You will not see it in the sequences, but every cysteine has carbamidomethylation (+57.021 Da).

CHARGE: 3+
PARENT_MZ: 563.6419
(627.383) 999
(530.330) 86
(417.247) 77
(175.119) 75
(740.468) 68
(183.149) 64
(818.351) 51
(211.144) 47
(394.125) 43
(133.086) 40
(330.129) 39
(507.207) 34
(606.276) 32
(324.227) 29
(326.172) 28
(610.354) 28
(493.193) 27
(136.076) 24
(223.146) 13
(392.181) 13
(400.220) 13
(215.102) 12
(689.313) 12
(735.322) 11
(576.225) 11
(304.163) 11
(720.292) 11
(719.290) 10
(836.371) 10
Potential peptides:
  VDDYIETLIPLLER [0.99]
Elemental formula: C77H125N17O25
Calculated mass: 1687.9033 Da
Precursor mass error: +0.4 ppm
Matched intensity: 93%
Backbone bonds with an ion: 12 of 13
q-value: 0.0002
Precursor neutral mass: 1687.904 Da
Peptide ends: one end was not made by the enzyme
Fragment assignments:
175.119 y1
304.163 y2
417.247 y3
530.330 y4
627.383 y5
740.468 y6
215.102 b2
330.129 b3
493.193 b4
606.276 b5
735.322 b6
836.371 b7
400.220 y3-NH3
610.354 y5-NH3
818.351 b7-H2O
183.149 IP-CO internal
211.144 IP internal
324.227 LIP internal
392.181 DYI internal
394.125 DDY internal
507.207 DDYI internal
136.076 immonium Y

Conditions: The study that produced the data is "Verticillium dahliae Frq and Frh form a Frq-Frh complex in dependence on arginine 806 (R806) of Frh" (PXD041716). Sample: Verticillium dahliae JR2. The sample: strain: JR2; material: mycelium; medium: simulated xylem medium; time: 2 days; extract: GFP pull-down eluate. Proteins were cut into peptides with trypsin. For these measurements the instrument was Q Exactive HF. Note that fragments of known charge are reported as if singly charged.